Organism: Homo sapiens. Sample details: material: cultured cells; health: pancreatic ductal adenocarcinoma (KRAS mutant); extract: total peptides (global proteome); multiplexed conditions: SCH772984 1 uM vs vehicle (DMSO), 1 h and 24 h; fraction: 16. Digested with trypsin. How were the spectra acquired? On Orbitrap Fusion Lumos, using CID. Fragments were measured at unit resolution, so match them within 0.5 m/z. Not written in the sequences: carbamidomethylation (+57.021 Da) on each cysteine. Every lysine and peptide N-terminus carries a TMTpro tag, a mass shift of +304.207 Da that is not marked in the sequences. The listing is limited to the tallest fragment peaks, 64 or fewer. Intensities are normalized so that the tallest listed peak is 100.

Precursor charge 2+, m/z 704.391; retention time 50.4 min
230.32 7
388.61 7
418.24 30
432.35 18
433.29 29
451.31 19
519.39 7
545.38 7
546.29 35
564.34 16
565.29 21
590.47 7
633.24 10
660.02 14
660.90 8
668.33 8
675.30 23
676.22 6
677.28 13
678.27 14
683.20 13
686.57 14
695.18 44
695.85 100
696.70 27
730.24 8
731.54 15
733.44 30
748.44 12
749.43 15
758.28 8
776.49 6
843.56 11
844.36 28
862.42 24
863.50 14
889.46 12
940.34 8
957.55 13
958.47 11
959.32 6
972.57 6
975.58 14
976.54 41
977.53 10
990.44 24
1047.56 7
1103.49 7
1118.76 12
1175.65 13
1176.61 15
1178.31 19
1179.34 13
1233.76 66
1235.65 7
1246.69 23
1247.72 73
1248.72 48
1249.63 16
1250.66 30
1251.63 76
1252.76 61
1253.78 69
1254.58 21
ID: LQETLSAADR
Confidence: 99%
Calculated monoisotopic mass: 1406.7690 Da
Cleavages seen: 9 of 9
Residues whose order the peaks leave open: none
Marked peaks:
ion	m/z
b1	418.24
y5	519.39
b2	546.29
b3	675.30
b3 13C	676.22
precursor-H2O++	695.85
y7	733.44
a4	748.44
b4	776.49
y8-H2O	844.36
y8	862.42
y8 13C	863.50
b5	889.46
y9-H2O	972.57
b6	976.54
b6 13C	977.53
y9	990.44
b7	1047.56
b8	1118.76
b9	1233.76